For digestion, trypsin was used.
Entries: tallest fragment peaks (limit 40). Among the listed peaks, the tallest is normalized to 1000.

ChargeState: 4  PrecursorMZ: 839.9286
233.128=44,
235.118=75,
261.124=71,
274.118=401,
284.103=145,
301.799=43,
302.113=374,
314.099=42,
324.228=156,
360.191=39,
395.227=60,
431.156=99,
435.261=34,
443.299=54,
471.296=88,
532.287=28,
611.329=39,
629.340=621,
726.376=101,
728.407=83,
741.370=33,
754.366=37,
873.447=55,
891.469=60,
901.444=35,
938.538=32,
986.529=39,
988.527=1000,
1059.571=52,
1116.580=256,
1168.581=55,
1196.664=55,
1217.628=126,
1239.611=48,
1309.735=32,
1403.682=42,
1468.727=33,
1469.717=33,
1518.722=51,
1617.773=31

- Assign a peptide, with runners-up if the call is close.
    DWEPILFPSKENGILVDDATGAPYVPHFTK, 0.99

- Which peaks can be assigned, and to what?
  395.227 = y(3), 532.287 = y(4), 629.340 = y(5), 728.407 = y(6), 891.469 = y(7), 988.527 = y(8), 1116.580 = y(10), 1217.628 = y(11), 1403.682 = y(13), 1518.722 = y(14), 1617.773 = y(15), 302.113 = b(2), 431.156 = b(3), 901.444 = b(7), 611.329 = y(5)-H2O, 284.103 = b(2)-H2O, 274.118 = a(2), 873.447 = a(7), 233.128 = int. PY-CO, 235.118 = int. PH, 261.124 = int. PY, 324.228 = int. PIL, 360.191 = int. PYV, 471.296 = int. PILF, 741.370 = int. PYVPHF

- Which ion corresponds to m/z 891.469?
  The peak at m/z 891.469 belongs to y(7), i.e. the last 7 residues (YVPHFTK), charge 1+.

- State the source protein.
  Uncharacterized protein (SMACR_00075, A0A8S8ZJZ7), residues 156 to 185.

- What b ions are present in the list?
  b2, b3 and b7.

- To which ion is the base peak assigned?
  Ion y(8) is the peak at m/z 988.527: the last 8 residues (PYVPHFTK), charge 1+.